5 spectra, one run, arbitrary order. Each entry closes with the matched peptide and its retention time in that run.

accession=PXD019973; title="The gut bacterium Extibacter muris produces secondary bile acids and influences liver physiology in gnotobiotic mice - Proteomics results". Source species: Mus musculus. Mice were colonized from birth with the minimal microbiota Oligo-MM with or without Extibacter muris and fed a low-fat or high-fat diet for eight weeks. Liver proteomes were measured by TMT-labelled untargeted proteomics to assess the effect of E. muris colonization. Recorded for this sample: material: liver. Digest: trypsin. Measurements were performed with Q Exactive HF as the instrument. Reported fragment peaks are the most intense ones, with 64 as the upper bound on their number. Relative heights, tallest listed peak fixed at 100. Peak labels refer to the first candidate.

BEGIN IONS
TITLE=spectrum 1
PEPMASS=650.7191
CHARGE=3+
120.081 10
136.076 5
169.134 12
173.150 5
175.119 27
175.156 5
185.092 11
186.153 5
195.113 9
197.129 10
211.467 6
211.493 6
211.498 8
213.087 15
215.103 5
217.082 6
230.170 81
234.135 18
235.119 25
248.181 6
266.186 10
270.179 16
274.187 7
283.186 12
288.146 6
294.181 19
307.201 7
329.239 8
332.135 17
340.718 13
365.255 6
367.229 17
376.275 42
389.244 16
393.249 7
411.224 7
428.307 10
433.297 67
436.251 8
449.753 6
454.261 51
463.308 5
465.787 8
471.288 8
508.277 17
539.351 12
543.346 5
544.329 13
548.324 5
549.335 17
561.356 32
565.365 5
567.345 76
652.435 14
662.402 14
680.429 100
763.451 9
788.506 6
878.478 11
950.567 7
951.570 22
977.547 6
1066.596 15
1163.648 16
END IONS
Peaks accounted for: 376.28 y1+ +K(tmt); 433.30 y2+ +G; 561.36 y3+ +Q; 662.40 y4+ +T; 763.45 y5+ +T; 878.48 y6+ +D; 977.55 y7+ +V; 367.23 b1+ +(tmt)-H; 454.26 b2+ +S; 567.35 b3+ +L; 680.43 b4+ +L; 340.72 b4++; 389.24 b5++ +P; 543.35 y3-H2O+; 544.33 y3-NH3+; 436.25 b2-H2O+; 549.34 b3-H2O+; 539.35 a3+; 652.44 a4+; 169.13 int(PV-CO); 195.11 int(PP); 197.13 int(PV); 215.10 int(VD); 217.08 int(DT); 294.18 int(PPV); 393.25 int(PPVV); 411.22 int(PVVD); 508.28 int(PPVVD); 230.17 tag ion
Leading candidate: (tmt)-HSLLPPVVDTTQGK(tmt) - very high
tR = 63.0 min

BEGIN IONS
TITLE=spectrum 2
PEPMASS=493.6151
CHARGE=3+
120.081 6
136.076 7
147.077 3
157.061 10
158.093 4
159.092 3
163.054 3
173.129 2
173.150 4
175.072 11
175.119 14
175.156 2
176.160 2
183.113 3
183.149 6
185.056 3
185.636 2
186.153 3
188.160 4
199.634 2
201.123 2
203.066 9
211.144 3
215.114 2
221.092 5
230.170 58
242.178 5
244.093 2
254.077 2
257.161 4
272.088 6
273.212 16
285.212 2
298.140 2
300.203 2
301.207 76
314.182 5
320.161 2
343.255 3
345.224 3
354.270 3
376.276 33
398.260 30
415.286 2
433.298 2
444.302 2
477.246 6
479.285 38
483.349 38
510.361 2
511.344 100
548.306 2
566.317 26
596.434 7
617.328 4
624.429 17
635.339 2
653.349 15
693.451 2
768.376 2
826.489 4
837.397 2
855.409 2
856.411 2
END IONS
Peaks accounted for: 376.28 y1+ +K(tmt); 479.29 y2+ +C; 566.32 y3+ +S; 653.35 y4+ +S; 768.38 y5+ +D; 855.41 y6+ +S; 301.21 b1+ +(tmt)-A; 398.26 b2+ +P; 511.34 b3+ +I; 624.43 b4+ +L; 826.49 b6+ +SD; 548.31 y3-H2O+; 635.34 y4-H2O+; 837.40 y6-H2O+; 693.45 b5-H2O+; 273.21 a1+; 483.35 a3+; 596.43 a4+; 147.08 int(SS-CO); 157.06 int(SS-H2O); 173.13 int(LS-CO); 175.07 int(SS); 183.11 int(LS-H2O); 183.15 int(PI-CO); 185.06 int(SD-H2O); 201.12 int(LS); 203.07 int(SD); 211.14 int(PI); 230.17 tag ion; 856.41 y6+ isotope
Leading candidate: (tmt)-APILSDSSCK(tmt) - very high
tR = 69.8 min

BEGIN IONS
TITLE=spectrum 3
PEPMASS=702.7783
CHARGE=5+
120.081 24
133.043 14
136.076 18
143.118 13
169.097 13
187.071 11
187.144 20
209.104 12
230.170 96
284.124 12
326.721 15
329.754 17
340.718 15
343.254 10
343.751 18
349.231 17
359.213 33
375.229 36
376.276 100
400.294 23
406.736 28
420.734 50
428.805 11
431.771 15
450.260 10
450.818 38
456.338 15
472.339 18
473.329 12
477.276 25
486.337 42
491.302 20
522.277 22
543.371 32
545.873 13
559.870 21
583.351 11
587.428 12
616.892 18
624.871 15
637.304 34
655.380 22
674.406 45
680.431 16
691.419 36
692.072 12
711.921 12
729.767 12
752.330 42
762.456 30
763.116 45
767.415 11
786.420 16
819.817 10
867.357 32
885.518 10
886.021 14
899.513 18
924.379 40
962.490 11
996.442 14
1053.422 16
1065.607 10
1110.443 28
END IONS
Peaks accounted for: 376.28 y1+ +K(tmt); 491.30 y2+ +D; 767.42 y4+ +FE; 655.38 y7++ +ANK(tmt); 711.92 y8++ +L; 885.52 y11++ +PLH; 763.12 y15+++; 819.82 y17+++ +GI; 359.21 b1+ +(tmt)-E; 522.28 b2+ +Y; 637.30 b3+ +D; 752.33 b4+ +D; 867.36 b5+ +N(deam); 924.38 b6+ +G; 1053.42 b7+ +E; 1110.44 b8+ +G; 120.08 Imm-F; 136.08 Imm-Y; 230.17 tag ion; 886.02 y11++ isotope
Leading candidate: (tmt)-EYDDN(deam)GEGITIFRPLHLANK(tmt)FEDK(tmt) - very high
tR = 87.0 min

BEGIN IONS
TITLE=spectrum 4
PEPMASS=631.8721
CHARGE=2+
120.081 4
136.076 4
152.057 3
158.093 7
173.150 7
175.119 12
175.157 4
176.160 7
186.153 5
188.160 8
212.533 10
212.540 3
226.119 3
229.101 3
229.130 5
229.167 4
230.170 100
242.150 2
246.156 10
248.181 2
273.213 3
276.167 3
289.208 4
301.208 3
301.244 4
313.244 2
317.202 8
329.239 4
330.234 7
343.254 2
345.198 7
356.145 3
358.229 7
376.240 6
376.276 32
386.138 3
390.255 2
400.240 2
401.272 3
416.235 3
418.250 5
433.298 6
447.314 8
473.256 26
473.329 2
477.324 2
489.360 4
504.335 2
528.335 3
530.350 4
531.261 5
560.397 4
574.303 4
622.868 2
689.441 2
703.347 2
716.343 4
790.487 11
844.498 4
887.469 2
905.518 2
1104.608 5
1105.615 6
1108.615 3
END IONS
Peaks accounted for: 376.28 y1+ +K(tmt); 447.31 y2+ +A; 560.40 y3+ +L; 689.44 y4+ +E; 790.49 y5+ +T; 905.52 y6+ +N(deam); 358.23 b1+ +(tmt)-Q; 473.26 b2+ +N(deam); 574.30 b3+ +T; 703.35 b4+ +E; 887.47 b6+ +LA; 330.23 a1+; 622.87 precursor-H2O++; 230.17 tag ion
Leading candidate: (tmt)-QN(deam)TELAK(tmt) - very high
tR = 42.1 min

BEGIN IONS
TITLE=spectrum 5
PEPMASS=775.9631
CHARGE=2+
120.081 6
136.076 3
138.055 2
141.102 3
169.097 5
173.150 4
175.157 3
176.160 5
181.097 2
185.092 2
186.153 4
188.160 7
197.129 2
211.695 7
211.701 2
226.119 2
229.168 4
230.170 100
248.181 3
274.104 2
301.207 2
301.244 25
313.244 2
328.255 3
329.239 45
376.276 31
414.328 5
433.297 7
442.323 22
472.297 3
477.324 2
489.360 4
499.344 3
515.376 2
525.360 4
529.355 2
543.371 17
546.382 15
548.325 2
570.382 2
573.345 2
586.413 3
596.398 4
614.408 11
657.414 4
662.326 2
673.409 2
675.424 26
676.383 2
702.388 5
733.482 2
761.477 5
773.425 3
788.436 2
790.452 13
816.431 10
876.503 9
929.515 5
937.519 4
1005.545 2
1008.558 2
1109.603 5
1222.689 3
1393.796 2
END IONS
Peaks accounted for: 376.28 y1+ +K(tmt); 489.36 y2+ +L; 546.38 y3+ +G; 675.42 y4+ +E; 790.45 y5+ +N(deam); 937.52 y6+ +F; 1008.56 y7+ +A; 1109.60 y8+ +T; 1222.69 y9+ +I; 329.24 b1+ +(tmt)-V; 442.32 b2+ +I; 543.37 b3+ +T; 614.41 b4+ +A; 761.48 b5+ +F; 876.50 b6+ +N(deam); 1005.55 b7+ +E; 529.36 y3-NH3+; 657.41 y4-H2O+; 773.43 y5-NH3+; 525.36 b3-H2O+; 596.40 b4-H2O+; 301.24 a1+; 414.33 a2+; 515.38 a3+; 586.41 a4+; 733.48 a5+; 120.08 Imm-F; 230.17 tag ion
Leading candidate: (tmt)-VITAFN(deam)EGLK(tmt) - very high
tR = 79.6 min